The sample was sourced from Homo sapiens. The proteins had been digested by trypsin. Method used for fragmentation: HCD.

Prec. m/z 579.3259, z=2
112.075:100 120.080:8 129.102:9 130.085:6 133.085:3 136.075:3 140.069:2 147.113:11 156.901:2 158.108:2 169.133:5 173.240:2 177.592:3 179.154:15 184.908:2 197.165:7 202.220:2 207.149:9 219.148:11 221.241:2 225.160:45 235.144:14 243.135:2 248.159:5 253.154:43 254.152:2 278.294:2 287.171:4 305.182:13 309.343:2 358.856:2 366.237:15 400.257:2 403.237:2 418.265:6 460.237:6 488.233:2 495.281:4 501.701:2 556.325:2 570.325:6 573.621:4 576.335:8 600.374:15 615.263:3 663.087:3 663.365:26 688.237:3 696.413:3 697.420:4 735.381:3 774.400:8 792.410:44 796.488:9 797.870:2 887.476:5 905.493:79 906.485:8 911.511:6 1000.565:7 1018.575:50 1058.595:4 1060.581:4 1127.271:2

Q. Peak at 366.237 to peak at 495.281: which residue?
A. The residue matching the gap of 129.044 is glutamate (E), residue mass 129.043.

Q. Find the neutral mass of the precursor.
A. 1156.637 Da, from (m/z − 1.00728) × 2.

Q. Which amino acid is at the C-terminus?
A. Lysine, written K.

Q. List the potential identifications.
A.
* [+42.0106]-PLLESGTLGTK: 99%

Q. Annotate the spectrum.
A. 112.075 [a1]; 129.102 [y1-H2O]; 130.085 [y1-NH3]; 140.069 [b1]; 147.113 [y1]; 225.160 [a2]; 235.144 [b2-H2O]; 243.135 [int. LE]; 248.159 [y2]; 253.154 [b2]; 287.171 [y3-H2O]; 305.182 [y3]; 366.237 [b3]; 400.257 [y4-H2O]; 418.265 [y4]; 495.281 [b4]; 576.335 [y6]; 663.365 [y7]; 774.400 [y8-H2O]; 792.410 [y8]; 887.476 [y9-H2O]; 905.493 [y9]; 1000.565 [y10-H2O]; 1018.575 [y10]

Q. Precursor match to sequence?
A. +2.8 ppm, based on a calculated m/z of 579.3243.